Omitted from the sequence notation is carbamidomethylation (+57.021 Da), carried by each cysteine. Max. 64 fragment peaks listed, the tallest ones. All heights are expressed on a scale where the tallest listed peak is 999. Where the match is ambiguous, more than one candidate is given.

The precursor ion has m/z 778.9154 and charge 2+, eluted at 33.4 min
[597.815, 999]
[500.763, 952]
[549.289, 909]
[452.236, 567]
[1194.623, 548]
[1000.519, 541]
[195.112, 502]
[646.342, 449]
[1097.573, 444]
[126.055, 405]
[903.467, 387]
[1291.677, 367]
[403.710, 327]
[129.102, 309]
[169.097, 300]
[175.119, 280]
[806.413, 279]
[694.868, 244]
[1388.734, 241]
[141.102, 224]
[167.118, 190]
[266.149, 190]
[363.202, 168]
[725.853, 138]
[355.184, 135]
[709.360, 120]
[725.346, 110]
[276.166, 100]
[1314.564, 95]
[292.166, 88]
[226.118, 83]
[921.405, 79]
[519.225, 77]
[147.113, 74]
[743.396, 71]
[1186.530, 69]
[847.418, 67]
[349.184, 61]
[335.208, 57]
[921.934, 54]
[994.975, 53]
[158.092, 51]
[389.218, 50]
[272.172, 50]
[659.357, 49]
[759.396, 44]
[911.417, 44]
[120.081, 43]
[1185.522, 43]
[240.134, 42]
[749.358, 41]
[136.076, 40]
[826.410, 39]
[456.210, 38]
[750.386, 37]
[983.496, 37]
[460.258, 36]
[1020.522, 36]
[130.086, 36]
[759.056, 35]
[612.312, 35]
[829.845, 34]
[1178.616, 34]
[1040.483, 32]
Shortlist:
1) APPPPPPPPPPPGADR, probability 99%
Modified residues: none; Error: +1.0 ppm; Protein match: Serine/threonine-protein phosphatase 2B catalytic subunit beta isoform (PPP3CB, P16298); Protein's organism: Homo sapiens; Observed mass: 1555.816 Da; Residues the ladder does not order: P11-D15
Matched peaks: 141.102 is a2, 158.092 is y1-NH3, 167.118 is int PP-CO, 169.097 is b2, 175.119 is y1, 195.112 is int PP, 226.118 is int PGA, 266.149 is b3, 292.166 is int PPP, 335.208 is a4, 349.184 is int PPPG, 363.202 is b4, 389.218 is int PPPP, 403.710 is y8^2, 452.236 is y9^2, 460.258 is b5, 500.763 is y10^2, 549.289 is y11^2, 597.815 is y12^2, 612.312 is y6, 646.342 is y13^2, 694.868 is y14^2, 709.360 is y7, 743.396 is y15^2, 806.413 is y8, 903.467 is y9, 983.496 is y10-NH3, 1000.519 is y10, 1097.573 is y11, 1194.623 is y12, 1291.677 is y13, 1388.734 is y14
Likely interfering peptide: IKETYGDTEAICR, 2+, precursor 778.38. Ions: 749.358 is y6, 921.405 is y8, 1185.522 is y10, 1314.564 is y11

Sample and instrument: The sample was sourced from Homo sapiens. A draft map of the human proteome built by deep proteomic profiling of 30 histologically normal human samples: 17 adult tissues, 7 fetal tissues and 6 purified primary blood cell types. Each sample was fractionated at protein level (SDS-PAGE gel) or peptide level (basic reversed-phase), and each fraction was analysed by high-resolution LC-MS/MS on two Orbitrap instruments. Sample details: clinical group: histologically normal; time: adult; material: frontal cortex; extract: basic reversed-phase peptide fractionation; method: basic reversed-phase fractionation, LTQ Orbitrap Elite; fraction: 09. Fragmentation by HCD.